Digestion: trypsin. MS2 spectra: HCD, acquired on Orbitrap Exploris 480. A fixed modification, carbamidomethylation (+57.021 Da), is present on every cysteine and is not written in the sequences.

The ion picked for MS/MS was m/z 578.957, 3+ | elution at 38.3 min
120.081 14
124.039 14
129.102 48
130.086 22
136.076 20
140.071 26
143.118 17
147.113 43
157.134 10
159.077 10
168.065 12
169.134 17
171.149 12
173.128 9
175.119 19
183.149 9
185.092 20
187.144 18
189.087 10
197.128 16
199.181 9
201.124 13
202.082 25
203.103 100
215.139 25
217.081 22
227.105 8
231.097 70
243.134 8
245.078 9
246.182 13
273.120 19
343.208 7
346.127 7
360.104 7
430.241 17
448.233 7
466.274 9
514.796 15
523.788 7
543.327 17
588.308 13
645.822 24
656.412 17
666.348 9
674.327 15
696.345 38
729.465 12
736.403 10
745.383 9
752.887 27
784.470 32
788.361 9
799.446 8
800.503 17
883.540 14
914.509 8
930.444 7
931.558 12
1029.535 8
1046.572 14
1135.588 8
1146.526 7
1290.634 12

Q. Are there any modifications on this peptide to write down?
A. No, none.

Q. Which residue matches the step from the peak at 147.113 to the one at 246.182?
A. The separation is 99.069, consistent with valine (V) at residue mass 99.068.

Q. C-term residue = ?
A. Residue: lysine (K).

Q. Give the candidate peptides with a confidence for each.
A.
#1 TELTDEEMANKLNVK, 99%

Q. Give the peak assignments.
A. y1 +K (147.113) | y2 +V (246.182) | y9 (1046.572) | y9^2 (523.788) | y10^2 +E (588.308) | y11 +D (1290.634) | y11^2 (645.822) | y12^2 +T (696.345) | y13^2 +L (752.887) | b2 +TE (231.097) | y1-18 (129.102) | y1-17 (130.086) | y9-17 (1029.535) | a2 (203.103) | TDE internal (346.127)
Probably mixed in: NSAVQLLSPAR, charge 2, m/z 578.33; its peaks: y1 (175.119) | b2 (202.082) | b3 (273.120) | y3 (343.208) | y4 (430.241) | y5 (543.327) | y6 (656.412) | y7 (784.470) | y8 (883.540)